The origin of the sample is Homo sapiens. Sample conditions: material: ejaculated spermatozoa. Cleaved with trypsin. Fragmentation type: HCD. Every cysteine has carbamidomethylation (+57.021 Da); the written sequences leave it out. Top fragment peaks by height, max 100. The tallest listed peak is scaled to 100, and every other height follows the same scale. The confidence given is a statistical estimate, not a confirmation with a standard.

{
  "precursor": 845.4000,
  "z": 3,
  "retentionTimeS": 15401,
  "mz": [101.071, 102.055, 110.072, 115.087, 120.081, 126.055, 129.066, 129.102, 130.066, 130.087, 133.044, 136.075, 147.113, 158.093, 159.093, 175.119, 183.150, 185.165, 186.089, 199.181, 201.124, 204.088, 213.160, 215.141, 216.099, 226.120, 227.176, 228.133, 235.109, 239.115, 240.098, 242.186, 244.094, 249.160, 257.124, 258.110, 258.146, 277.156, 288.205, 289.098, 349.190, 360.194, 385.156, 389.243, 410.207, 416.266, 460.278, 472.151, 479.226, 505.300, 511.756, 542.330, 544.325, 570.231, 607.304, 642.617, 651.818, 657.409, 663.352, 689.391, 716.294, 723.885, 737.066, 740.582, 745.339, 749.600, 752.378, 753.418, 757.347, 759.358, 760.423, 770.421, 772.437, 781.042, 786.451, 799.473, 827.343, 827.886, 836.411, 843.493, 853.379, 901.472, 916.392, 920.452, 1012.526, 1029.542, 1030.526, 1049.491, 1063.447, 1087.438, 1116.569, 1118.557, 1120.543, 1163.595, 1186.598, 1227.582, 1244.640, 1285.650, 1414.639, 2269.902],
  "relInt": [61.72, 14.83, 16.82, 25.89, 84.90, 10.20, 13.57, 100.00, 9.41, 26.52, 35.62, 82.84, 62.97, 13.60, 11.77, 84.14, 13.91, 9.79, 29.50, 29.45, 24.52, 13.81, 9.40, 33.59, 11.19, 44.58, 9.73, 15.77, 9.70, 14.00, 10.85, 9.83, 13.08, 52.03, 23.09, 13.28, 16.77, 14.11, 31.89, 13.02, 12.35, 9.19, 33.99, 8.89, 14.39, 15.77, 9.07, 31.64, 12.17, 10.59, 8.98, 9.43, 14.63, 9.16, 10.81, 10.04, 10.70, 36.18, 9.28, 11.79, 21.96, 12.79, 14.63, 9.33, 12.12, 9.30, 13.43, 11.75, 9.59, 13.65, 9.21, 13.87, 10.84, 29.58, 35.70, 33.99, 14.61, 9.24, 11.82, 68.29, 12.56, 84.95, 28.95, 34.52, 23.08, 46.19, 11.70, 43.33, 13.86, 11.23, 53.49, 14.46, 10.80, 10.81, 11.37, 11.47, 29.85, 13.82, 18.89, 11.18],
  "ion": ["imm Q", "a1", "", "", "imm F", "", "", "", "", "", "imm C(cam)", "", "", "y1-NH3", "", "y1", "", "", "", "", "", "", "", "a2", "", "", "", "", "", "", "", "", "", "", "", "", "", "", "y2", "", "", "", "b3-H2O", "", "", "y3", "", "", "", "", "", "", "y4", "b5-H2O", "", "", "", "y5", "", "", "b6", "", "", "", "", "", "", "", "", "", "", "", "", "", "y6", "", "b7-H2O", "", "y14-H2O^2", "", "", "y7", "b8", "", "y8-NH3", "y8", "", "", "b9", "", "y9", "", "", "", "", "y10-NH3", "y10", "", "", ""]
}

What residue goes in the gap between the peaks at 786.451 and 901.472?
The difference is 115.021, which corresponds to asparagine (N) with deamidation, residue mass 115.027.

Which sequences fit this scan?
ELCQGQEAFVQQSQN[Deamidated]ELQQIR, very strong